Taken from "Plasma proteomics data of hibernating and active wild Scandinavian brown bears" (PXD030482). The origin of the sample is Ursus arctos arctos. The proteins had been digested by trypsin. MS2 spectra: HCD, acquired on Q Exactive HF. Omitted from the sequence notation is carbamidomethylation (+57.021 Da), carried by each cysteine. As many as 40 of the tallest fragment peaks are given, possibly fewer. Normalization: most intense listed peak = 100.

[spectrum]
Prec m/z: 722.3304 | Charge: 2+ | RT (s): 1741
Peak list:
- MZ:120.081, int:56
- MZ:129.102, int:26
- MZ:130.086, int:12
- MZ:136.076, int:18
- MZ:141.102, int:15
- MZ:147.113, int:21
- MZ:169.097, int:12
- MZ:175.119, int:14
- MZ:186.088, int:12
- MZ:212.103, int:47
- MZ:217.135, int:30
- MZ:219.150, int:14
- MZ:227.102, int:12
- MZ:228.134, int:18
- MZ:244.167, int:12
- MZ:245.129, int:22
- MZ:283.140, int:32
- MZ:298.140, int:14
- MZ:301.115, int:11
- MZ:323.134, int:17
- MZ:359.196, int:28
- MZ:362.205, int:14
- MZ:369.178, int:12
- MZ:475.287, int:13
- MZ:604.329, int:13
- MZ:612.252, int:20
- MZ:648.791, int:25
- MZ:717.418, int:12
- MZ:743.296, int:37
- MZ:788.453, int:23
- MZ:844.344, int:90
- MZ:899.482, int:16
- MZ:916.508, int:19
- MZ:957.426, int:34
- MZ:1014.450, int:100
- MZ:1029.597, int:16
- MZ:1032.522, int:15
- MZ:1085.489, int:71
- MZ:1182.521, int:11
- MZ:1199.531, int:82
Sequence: FPNAGLTMNYCR (prob. 0.99)
Chemical formula: C62H94N18O18S2 | Theoretical neutral mass: 1442.6435 Da | Precursor error: +1.9 ppm | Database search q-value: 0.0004 | Observed mass: 1442.646 Da
Explained peaks: 175.119 (y1), 612.252 (y4), 743.296 (y5), 844.344 (y6), 957.426 (y7), 1014.450 (y8), 1085.489 (y9), 1199.531 (y10), 648.791 (y11^2+), 245.129 (b2), 217.135 (a2), 186.088 (internal NA), 212.103 (internal PN), 283.140 (internal PNA), 120.081 (imm(F)), 136.076 (imm(Y))
Likely also present: LNGEIQALELSQK, charge 2, m/z 721.90; its peaks: 147.113 (y1), 228.134 (b2), 362.205 (y3), 475.287 (y4), 604.329 (y5), 717.418 (y6), 788.453 (y7), 916.508 (y8), 1029.597 (y9)